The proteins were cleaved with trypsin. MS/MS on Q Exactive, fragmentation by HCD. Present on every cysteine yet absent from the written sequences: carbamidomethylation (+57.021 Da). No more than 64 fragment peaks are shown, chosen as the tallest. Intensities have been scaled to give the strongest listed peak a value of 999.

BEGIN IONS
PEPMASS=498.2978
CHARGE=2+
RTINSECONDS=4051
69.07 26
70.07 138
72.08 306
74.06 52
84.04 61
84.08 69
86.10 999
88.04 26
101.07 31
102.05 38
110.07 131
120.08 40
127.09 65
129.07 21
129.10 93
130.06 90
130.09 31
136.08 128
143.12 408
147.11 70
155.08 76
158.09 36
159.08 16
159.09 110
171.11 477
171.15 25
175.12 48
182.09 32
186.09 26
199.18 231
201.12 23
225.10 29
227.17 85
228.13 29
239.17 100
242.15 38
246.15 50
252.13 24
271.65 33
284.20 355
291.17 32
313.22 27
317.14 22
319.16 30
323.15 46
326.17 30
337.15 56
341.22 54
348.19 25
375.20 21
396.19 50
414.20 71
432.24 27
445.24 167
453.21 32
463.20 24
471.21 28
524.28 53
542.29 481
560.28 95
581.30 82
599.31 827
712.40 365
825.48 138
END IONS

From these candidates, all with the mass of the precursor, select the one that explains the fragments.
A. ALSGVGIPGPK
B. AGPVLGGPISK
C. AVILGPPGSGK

C

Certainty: very strong, 99%
Fragment ions:
86.10,L/I immonium
599.31,y7
542.29,y6
171.11,b2
143.12,a2
712.40,y8
284.20,b3
72.08,V immonium
199.18,int IL-CO
445.24,y5
70.07,P immonium
825.48,y9
129.10,y1-H2O
227.17,int IL
581.30,y7-H2O
155.08,int GP
147.11,y1
84.08,K-NH3 immonium
127.09,int GP-CO
524.28,y6-H2O
396.19,int PPGSG
271.65,y6^2
291.17,y3
130.09,y1-NH3
348.19,y4
252.13,int GPP